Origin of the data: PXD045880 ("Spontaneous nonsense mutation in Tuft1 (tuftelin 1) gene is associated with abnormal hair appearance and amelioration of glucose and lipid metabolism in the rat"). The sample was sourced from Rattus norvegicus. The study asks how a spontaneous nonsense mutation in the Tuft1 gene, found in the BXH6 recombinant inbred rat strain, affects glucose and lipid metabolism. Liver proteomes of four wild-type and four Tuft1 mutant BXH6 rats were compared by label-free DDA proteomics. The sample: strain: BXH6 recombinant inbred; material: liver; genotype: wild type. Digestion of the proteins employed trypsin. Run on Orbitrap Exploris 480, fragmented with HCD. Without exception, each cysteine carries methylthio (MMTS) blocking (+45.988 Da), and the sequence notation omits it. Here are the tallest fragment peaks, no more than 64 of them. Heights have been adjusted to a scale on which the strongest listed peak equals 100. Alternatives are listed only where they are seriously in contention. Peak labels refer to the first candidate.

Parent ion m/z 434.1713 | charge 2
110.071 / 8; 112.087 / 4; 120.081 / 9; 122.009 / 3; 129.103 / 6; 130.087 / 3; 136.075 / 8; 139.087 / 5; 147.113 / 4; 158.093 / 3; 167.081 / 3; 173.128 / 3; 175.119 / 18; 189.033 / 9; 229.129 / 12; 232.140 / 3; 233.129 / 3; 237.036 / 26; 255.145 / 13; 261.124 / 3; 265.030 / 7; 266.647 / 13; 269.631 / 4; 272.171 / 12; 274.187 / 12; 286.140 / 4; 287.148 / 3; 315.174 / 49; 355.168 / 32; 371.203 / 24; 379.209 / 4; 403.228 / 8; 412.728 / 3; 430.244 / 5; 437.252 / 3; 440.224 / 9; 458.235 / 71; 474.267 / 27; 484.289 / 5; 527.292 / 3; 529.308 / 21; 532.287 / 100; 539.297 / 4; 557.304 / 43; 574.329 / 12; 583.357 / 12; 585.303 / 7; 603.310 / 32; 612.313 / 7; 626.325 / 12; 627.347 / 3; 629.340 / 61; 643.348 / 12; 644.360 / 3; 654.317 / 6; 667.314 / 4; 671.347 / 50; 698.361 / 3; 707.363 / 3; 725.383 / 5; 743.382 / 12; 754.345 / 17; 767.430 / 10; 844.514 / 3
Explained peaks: 112.09 = imm(R-NH3); 158.09 = y(1)-NH3+; 175.12 = y(1)+; 237.04 = a(2)+; 265.03 = b(2)+; 274.19 = y(2)+; 403.23 = y(3)+; 474.27 = y(4)+; 585.30 = y(5)-H2O+; 603.31 = y(5)+
Match: DCEAEVR, 99%
Modified residues: only the fixed ones; Formula: C32H54N10O14S2; Calculated monoisotopic mass: 866.3262 Da; Precursor mass error: +2.1 ppm; Bonds covered: 5 of 6; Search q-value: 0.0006; Precursor neutral mass: 866.328 Da; Order not shown by the fragments: D1-C2